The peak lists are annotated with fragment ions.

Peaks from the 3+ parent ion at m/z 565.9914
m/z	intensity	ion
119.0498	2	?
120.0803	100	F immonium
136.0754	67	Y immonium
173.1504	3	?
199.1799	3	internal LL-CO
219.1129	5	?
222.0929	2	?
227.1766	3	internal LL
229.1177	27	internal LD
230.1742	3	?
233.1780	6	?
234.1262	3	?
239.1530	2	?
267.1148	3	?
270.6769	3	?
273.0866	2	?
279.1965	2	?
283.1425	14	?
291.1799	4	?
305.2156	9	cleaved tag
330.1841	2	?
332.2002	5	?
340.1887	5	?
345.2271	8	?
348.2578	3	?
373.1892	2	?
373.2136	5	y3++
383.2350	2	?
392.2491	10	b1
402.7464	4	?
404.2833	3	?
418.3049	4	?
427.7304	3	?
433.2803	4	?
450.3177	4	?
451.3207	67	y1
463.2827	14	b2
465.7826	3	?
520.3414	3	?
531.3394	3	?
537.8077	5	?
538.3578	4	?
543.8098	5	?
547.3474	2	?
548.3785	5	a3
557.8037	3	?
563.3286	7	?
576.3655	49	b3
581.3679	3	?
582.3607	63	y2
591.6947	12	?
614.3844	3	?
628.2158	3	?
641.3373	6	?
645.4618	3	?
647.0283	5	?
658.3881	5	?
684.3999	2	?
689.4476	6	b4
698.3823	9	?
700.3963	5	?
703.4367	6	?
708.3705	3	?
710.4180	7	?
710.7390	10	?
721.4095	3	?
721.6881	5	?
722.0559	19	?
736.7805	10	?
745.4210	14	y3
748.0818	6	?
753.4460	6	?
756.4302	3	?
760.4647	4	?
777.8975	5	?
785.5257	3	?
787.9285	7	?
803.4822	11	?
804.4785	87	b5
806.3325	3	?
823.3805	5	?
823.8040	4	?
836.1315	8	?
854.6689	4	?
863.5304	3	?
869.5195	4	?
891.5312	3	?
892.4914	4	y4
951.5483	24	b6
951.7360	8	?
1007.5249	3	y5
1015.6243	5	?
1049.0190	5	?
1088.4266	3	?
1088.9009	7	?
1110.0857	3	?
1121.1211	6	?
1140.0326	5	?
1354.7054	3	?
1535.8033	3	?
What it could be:
1. [TMTpro]-SALLDFYMK[TMTpro] [confident, 99%]
Theoretical neutral mass: 1694.9563 Da
Mass error: -2.3 ppm
Explained intensity: 59%
Backbone bonds with an ion: 8 of 8
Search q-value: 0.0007
Protein match: Stalled ribosome sensor GCN1 (GCN1, Q92616)
Position in protein: 221-229
Neutral mass: 1694.952 Da
Residues the ladder does not order: none

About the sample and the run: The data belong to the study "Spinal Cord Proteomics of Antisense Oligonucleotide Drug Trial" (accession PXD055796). Source organism: Homo sapiens. Sample details: run type: fraction series; material: spinal cord tissue; extract: high-pH reversed-phase peptide fraction; fraction: 24. Digestion: trypsin. These are HCD spectra acquired on Orbitrap Astral.